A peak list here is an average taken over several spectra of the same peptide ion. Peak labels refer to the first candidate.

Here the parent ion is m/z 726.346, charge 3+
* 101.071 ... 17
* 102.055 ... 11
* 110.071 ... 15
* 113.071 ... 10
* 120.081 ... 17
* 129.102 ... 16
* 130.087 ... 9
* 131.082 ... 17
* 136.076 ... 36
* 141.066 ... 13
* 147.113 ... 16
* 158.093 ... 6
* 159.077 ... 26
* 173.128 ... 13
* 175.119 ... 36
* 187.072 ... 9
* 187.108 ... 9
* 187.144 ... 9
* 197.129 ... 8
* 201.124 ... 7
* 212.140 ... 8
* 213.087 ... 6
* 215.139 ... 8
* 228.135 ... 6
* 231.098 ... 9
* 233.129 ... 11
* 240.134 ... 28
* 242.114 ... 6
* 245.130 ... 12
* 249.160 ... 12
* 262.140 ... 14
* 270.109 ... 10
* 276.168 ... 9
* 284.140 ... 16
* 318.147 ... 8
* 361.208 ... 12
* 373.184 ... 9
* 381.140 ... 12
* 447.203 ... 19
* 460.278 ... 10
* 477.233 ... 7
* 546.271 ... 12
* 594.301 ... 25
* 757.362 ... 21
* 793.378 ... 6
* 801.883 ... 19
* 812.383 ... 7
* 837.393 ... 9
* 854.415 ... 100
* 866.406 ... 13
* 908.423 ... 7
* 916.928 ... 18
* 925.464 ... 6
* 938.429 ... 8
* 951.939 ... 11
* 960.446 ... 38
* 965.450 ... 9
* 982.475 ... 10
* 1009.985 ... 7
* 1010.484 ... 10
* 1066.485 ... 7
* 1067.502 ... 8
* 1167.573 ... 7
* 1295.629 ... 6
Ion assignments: {"101.071": "imm. Q", "120.081": "imm. F", "131.082": "a2", "136.076": "imm. Y", "141.066": "b2-H2O", "158.093": "y1-NH3", "159.077": "b2", "173.128": "internal TV-CO", "175.119": "y1", "187.108": "internal VS", "201.124": "internal TV", "228.135": "internal LN", "240.134": "b3-H2O", "276.168": "y2", "318.147": "internal PYG", "373.184": "y3-NH3", "594.301": "y5", "757.362": "y6", "837.393": "y7-NH3", "854.415": "y7", "866.406": "y15++", "908.423": "y16-NH3++", "916.928": "y16++", "951.939": "y17-NH3++", "960.446": "y17++", "965.450": "y8-NH3", "982.475": "y8", "1009.985": "y18++", "1010.484": "y18++ 13C", "1067.502": "b11"}
Candidate sequences:
#1 GTVSTESGVLNQQPYGFNTR, carrying a sodium ion in place of a proton (+21.982 Da) at an undetermined site (0.99)
Organism: Escherichia coli

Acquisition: Species of origin: Escherichia coli. Fragmentation: HCD.